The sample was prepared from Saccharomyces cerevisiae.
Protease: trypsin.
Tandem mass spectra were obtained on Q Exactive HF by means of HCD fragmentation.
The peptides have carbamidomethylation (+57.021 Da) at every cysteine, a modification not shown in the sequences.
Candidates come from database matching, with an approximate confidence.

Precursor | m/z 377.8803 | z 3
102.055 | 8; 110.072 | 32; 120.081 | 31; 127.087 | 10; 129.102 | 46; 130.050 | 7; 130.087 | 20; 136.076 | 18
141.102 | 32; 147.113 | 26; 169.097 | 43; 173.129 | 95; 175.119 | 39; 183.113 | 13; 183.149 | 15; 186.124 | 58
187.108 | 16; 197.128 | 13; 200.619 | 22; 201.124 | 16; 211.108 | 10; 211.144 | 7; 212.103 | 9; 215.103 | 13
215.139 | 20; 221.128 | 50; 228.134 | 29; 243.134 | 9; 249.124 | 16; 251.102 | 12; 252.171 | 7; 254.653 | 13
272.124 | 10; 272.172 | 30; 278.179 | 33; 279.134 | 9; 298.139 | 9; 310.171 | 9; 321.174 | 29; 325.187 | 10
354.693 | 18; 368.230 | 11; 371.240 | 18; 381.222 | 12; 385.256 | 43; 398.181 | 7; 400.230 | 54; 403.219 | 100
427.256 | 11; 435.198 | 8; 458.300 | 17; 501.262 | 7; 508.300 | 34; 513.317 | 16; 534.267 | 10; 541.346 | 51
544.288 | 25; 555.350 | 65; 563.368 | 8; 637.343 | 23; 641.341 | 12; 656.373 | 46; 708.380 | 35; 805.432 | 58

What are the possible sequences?
INVPAEHVPR (prob. 0.99)

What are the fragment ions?
102.055 immonium E, 110.072 immonium H, 175.119 y1+, 186.124 y3++, 211.108 b2-NH3+, 228.134 b2+, 254.653 y4++, 272.172 y2+, 298.139 internal PAE, 354.693 y6++, 371.240 y3+, 403.219 y7++, 435.198 internal PAEH, 501.262 y9-NH3++, 508.300 y4+, 534.267 internal PAEHV, 637.343 y5+, 708.380 y6+, 805.432 y7+

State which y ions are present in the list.
y1, y2, y3, y4, y5, y6 and y7.